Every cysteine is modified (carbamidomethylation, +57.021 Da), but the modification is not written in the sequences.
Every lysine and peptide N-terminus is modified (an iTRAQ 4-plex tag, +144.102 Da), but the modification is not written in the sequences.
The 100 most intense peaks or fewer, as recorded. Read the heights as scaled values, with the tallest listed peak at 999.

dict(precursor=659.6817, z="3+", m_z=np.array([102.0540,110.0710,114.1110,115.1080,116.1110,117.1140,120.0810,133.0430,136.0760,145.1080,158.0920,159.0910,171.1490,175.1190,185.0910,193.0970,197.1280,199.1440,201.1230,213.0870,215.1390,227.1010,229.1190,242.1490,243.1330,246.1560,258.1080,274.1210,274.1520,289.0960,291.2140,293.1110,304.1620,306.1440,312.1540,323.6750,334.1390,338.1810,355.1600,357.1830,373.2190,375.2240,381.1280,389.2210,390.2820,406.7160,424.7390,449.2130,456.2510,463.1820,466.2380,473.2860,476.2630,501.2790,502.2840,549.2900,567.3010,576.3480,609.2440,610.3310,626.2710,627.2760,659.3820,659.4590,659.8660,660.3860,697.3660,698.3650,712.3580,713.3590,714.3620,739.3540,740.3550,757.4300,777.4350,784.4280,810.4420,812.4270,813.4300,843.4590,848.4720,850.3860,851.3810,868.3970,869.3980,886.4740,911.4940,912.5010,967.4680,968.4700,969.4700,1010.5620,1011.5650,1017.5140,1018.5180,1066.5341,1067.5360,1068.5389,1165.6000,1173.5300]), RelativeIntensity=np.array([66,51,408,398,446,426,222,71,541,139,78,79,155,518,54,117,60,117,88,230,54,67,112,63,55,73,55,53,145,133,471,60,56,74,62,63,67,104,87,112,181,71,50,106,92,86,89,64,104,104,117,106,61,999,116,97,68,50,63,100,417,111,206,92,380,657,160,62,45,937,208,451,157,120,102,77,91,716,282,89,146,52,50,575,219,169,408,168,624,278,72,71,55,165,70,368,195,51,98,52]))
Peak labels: 102.0540 [E immonium], 114.1110 [reporter], 115.1080 [reporter], 116.1110 [reporter], 117.1140 [reporter], 133.0430 [C(cam) immonium], 136.0760 [Y immonium], 145.1080 [whole tag], 158.0920 [y(1)-NH3], 171.1490 [int. VV-CO], 175.1190 [y(1)], 185.0910 [int. PD-CO], 199.1440 [int. VV], 201.1230 [int. VE-CO], 213.0870 [int. PD], 215.1390 [int. EL-CO], 229.1190 [int. VE], 243.1330 [int. EL], 246.1560 [a(1)], 274.1210 [int. LC], 274.1520 [b(1)], 289.0960 [int. CQ], 312.1540 [int. PDV], 338.1810 [y(2)], 373.2190 [b(2)], 449.2130 [y(3)-NH3], 466.2380 [y(3)], 473.2860 [a(3)], 501.2790 [b(3)], 502.2840 [b(3) isotope], 609.2440 [y(4)-NH3], 626.2710 [y(4)], 627.2760 [y(4) isotope], 713.3590 [b(5)], 714.3620 [b(5) isotope], 739.3540 [y(5)], 740.3550 [y(5) isotope], 784.4280 [a(6)], 812.4270 [b(6)], 813.4300 [b(6) isotope], 850.3860 [y(6)-H2O], 868.3970 [y(6)], 869.3980 [y(6) isotope], 911.4940 [b(7)], 912.5010 [b(7) isotope], 967.4680 [y(7)], 968.4700 [y(7) isotope], 969.4700 [y(7) 2nd isotope], 1010.5620 [b(8)], 1011.5650 [b(8) isotope], 1066.5341 [y(8)], 1067.5360 [y(8) isotope], 1068.5389 [y(8) 2nd isotope], 1165.6000 [y(9)]
Candidate: EVQPDVVVVELCQYR
Probability: 99%
Also possible: none
Modifications: only the fixed ones
Chemical formula: C84[13C]3H141N22[15N]O27S
Theoretical neutral mass: 1976.0159 Da
Intensity explained: 70%
Bonds covered: 13 of 14
Measured neutral mass: 1976.023 Da
Order not fixed by the main ion series: P4-D5

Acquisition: Organism of origin: Mus musculus. The digest was prepared with trypsin. Mass spectrometer used: Q Exactive.